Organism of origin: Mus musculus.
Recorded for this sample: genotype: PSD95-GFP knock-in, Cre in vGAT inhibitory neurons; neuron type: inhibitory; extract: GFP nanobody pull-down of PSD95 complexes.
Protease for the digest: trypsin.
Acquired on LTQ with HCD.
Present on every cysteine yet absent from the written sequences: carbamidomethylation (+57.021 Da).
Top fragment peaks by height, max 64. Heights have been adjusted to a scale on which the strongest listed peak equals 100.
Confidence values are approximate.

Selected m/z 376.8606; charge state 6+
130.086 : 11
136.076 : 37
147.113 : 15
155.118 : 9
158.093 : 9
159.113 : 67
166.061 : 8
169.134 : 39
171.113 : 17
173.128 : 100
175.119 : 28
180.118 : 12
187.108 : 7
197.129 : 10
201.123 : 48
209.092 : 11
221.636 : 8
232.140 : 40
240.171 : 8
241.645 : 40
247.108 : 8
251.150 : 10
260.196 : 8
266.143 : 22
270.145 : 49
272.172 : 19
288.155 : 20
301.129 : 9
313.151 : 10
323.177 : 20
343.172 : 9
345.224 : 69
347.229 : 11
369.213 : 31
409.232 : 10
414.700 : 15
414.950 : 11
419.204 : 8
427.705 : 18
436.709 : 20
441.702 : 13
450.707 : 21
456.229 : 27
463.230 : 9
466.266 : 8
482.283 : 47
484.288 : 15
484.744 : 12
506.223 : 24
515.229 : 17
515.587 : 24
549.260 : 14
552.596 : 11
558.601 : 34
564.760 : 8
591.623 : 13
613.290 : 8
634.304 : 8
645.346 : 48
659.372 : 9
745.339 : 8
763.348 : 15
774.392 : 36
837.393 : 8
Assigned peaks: y1 175.119, y2 232.140, y3 345.224, y4 482.283, y4^2 241.645, y5 645.346, y5^2 323.177, y6 774.392, y7^2 456.229, y9^2 549.260, y13^3 515.587, y14^2 837.393, y14^3 558.601, y15^3 591.623, b2 201.123, b3 288.155, y1-NH3 158.093, b3-H2O 270.145, b4-H2O 369.213, b5-H2O 466.266, a2 173.128, int. VS-CO 159.113, int. VP-CO 169.134, int. LG 171.113, int. VS 187.108, int. VP 197.129, int. HL 251.150, int. YH 301.129, int. EGR 343.172, immonium Y 136.076
First choice: TVSVPVEGRPHGEHEYHLGR, almost certain, 99%
Modified residues: none; Elemental formula: C98H150N32O30; Calculated mass: 2255.1196 Da; Precursor mass error: +0.2 ppm; Backbone bonds with an ion: 13 of 19; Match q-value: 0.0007; Source protein: Ras/Rap GTPase-activating protein SynGAP (Syngap1, F6SEU4); Position in protein: 85-104; Observed mass: 2255.120 Da